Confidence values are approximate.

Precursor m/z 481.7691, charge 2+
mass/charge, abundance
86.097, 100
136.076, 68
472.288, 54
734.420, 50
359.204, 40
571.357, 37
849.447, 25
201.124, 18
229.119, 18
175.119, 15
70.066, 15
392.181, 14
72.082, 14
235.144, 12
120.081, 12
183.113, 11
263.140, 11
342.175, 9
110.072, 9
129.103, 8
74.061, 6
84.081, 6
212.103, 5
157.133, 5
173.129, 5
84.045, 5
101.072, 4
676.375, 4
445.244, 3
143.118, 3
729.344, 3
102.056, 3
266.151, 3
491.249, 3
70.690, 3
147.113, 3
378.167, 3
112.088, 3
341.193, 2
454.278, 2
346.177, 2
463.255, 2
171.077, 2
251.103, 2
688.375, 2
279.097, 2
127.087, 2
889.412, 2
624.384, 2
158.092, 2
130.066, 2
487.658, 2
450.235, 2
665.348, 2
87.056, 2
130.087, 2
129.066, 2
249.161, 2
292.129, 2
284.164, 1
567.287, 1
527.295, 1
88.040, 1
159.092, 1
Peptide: LDYVIPSR - 99%
Formula: C44H71N11O13
Precursor mass error: +0.4 ppm
Bonds covered: 6 of 7
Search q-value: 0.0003
Measured neutral mass: 961.524 Da
Residues whose order the peaks leave open: P6-S7
Ion assignments: 70.066 imm. P; 72.082 imm. V; 86.097 imm. L/I; 88.040 imm. D; 112.088 imm. R-NH3; 136.076 imm. Y; 158.092 y1-NH3; 175.119 y1; 201.124 a2; 229.119 b2; 235.144 internal YV-CO; 251.103 internal DY-CO; 263.140 internal YV; 279.097 internal DY; 341.193 y3-H2O; 342.175 y3-NH3; 359.204 y3; 378.167 internal DYV; 392.181 b3; 454.278 y4-H2O; 463.255 a4; 472.288 y4; 491.249 b4; 571.357 y5; 734.420 y6; 849.447 y7

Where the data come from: The biological material was derived from Enterobacter cloacae. The sample: strain: ATCC 23355; material: cell lysate; extract: streptavidin enrichment of click-labelled proteins. Proteolysis was carried out with trypsin. Tandem mass spectra were obtained on Q Exactive Plus. Where isotope peaks gave a fragment's charge, it was converted to its singly charged m/z.